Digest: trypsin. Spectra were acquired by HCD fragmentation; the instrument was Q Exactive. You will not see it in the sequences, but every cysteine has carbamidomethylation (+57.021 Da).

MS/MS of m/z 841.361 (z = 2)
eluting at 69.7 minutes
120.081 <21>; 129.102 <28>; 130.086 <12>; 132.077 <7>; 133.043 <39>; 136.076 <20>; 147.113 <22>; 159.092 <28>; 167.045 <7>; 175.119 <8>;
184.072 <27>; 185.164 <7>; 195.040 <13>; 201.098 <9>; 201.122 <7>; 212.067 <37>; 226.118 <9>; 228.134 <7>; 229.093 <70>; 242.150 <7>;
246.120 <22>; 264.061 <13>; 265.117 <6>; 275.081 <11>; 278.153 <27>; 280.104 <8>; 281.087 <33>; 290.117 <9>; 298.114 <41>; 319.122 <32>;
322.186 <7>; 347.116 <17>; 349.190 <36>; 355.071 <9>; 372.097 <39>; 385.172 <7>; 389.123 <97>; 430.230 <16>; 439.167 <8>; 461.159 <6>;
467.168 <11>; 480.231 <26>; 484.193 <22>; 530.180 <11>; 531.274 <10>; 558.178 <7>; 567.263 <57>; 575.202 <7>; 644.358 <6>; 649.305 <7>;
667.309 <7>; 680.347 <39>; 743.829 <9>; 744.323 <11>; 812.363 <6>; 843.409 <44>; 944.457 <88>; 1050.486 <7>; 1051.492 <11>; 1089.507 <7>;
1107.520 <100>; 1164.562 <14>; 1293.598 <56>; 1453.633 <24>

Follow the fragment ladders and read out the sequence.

The neutral mass of the precursor (m/z 841.361, 2+) is 1680.707 Da.

y series from the C-terminal end, starting value H2O + H+ (19.018):
y1 147.113: +128.095 = K
y2 278.153: +131.040 = M
y3 349.190: +71.037 = A
y4 480.231: +131.041 = M
y5 567.263: +87.032 = S
y6 680.347: +113.084 = L/I
y7 843.409: +163.062 = Y
y8 944.457: +101.048 = T
y9 1107.520: +163.063 = Y
y10 1293.598: +186.078 = W
y11 1453.633: +160.035 = C(+57.02)
Whole peptide (MH+) minus the last y ion: 228.08 = tentatively M + P, or N + N, order unknown

b ladder (N-terminus first), start = proton (1.007):
b2 229.093: +228.086 = tentatively M + P, or N + N, order unknown
b3 389.123: +160.030 = C(+57.02)
b4 575.202: +186.079 = W

So far the sequence reads [228.086 Da]CWYTYLSMAMK, with masses in place of the unread parts. I and L are not distinguished.

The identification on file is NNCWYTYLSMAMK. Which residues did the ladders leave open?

228.086: NN, 228.086 by calculation
Calculated mass 1680.710 Da; observed 1680.707 Da.

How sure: confident, 99%
Marked peaks: 129.102 -> y1-H2O, 130.086 -> y1-NH3, 133.043 -> Imm-C(cam), 136.076 -> Imm-Y, 147.113 -> y1, 159.092 -> Imm-W, 201.098 -> a2, 201.122 -> internal LS, 212.067 -> b2-NH3, 229.093 -> b2, 265.117 -> internal YT, 275.081 -> internal NC, 278.153 -> y2, 290.117 -> internal SMA, 319.122 -> internal CW-CO, 347.116 -> internal CW, 349.190 -> y3, 372.097 -> b3-NH3, 389.123 -> b3, 461.159 -> internal NCW, 480.231 -> y4, 558.178 -> b4-NH3, 567.263 -> y5, 575.202 -> b4, 680.347 -> y6, 843.409 -> y7, 944.457 -> y8, 1089.507 -> y9-H2O, 1107.520 -> y9, 1293.598 -> y10, 1453.633 -> y11